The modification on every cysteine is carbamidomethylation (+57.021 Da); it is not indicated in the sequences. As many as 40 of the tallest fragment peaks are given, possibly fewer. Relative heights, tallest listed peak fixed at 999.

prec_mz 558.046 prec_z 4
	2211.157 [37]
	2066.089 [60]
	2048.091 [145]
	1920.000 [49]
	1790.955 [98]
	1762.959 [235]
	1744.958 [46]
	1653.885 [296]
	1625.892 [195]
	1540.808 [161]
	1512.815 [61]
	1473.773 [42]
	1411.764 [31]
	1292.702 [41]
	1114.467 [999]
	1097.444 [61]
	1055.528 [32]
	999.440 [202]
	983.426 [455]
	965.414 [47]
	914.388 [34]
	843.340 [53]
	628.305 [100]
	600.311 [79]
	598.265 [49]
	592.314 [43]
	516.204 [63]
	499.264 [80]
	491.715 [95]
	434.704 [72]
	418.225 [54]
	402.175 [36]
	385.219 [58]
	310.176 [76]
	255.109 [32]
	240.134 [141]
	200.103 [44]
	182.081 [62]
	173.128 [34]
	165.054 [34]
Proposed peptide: RVENEKEKRLEELHEKY [0.99]
Chemical formula: C96H157N29O32 | Explained intensity: 39% | Taxon: Caenorhabditis elegans
Fragment assignments:
	2211.157 [37] "unknown"
	2066.089 [60] "unknown"
	2048.091 [145] "b(16)"
	1920.000 [49] "b(15)"
	1790.955 [98] "b(14)"
	1762.959 [235] "a(14)"
	1744.958 [46] "unknown"
	1653.885 [296] "b(13)"
	1625.892 [195] "a(13)"
	1540.808 [161] "b(12)"
	1512.815 [61] "a(12)"
	1473.773 [42] "y(11)"
	1411.764 [31] "b(11)"
	1292.702 [41] "unknown"
	1114.467 [999] "unknown"
	1097.444 [61] "unknown"
	1055.528 [32] "unknown"
	999.440 [202] "unknown"
	983.426 [455] "unknown"
	965.414 [47] "unknown"
	914.388 [34] "unknown"
	843.340 [53] "unknown"
	628.305 [100] "b(5)"
	600.311 [79] "y(9)-NH3²⁺"
	598.265 [49] "unknown"
	592.314 [43] "unknown"
	516.204 [63] "unknown"
	499.264 [80] "b(4)"
	491.715 [95] "unknown"
	434.704 [72] "unknown"
	418.225 [54] "unknown"
	402.175 [36] "unknown"
	385.219 [58] "b(3)"
	310.176 [76] "y(2)"
	255.109 [32] "unknown"
	240.134 [141] "unknown"
	200.103 [44] "unknown"
	182.081 [62] "y(1)"
	173.128 [34] "unknown"
	165.054 [34] "unknown"

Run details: Sample species: Caenorhabditis elegans. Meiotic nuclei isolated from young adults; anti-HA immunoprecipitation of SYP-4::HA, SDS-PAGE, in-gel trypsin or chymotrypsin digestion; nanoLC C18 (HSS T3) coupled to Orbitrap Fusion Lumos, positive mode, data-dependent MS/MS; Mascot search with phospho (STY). The sample: strain: syp-4::ha(ie29); gfp::cosa-1(meIs8); genotype: HA-tagged SYP-4, GFP-tagged COSA-1; material: meiotic nuclei from germline; time: young adult (48 hours after L1); medium: peptone-enriched nematode growth medium with E. coli OP50; treatment: bait: anti-HA antibody (SYP-4::HA); extract: anti-HA immunoprecipitation, in-gel digestion. Cleaved with chymotrypsin.